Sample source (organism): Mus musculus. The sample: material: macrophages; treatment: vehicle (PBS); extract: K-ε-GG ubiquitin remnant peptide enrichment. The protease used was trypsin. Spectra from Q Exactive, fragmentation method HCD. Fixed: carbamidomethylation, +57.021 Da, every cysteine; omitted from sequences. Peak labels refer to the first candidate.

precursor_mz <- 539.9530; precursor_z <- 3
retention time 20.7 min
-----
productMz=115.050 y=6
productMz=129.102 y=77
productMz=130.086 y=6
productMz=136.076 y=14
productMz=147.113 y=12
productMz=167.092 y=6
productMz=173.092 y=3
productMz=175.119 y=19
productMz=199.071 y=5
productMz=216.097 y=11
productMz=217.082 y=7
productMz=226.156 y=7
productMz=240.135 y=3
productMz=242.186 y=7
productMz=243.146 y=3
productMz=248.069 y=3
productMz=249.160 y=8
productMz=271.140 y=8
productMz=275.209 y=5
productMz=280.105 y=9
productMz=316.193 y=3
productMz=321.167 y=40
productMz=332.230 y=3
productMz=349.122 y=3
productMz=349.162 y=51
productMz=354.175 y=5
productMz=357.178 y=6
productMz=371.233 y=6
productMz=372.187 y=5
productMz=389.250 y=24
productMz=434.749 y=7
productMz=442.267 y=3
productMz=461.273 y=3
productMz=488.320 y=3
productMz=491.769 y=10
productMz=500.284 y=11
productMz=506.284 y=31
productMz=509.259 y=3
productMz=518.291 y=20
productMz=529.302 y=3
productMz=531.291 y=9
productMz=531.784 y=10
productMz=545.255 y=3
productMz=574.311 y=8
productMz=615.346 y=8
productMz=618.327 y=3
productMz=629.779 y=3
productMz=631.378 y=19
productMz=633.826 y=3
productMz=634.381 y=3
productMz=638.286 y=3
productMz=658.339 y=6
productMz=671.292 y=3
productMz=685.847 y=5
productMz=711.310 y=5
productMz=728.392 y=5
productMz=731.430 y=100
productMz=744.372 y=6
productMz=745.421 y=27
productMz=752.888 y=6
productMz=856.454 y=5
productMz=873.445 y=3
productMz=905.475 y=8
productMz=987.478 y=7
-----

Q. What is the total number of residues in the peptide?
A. It contains 13 residues.

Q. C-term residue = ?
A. Lysine, K.

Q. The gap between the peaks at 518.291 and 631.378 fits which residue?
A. The step is 113.087; leucine or isoleucine (L/I) has residue mass 113.084 and matches it.

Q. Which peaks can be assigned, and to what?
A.
m/z 147.113: y1 +K
m/z 389.250: y2 +K[+114.0429]
m/z 518.291: y3 +E
m/z 631.378: y4 +L
m/z 316.193: y4²⁺
m/z 745.421: y5 +N
m/z 752.888: y12²⁺
m/z 242.186: b2 +IK
m/z 371.233: b3 +E
m/z 442.267: b4 +A
m/z 529.302: b5 +S
m/z 658.339: b6 +E
m/z 873.445: b8 +SQ
m/z 987.478: b9 +N
m/z 129.102: y1-H2O
m/z 130.086: y1-NH3
m/z 500.284: y3-H2O
m/z 728.392: y5-NH3
m/z 856.454: y6-NH3
m/z 744.372: y12-NH3²⁺
m/z 321.167: b6-NH3²⁺
m/z 357.178: NLE internal

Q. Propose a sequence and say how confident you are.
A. IKEASESQNLEK[+114.0429]K, high, 99%

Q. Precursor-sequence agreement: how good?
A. Since the calculated m/z is 539.9529, the error works out to +0.1 ppm.

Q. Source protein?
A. BRCA1-A complex subunit RAP80 (Uimc1, Q5U5Q9), residues 8 to 20.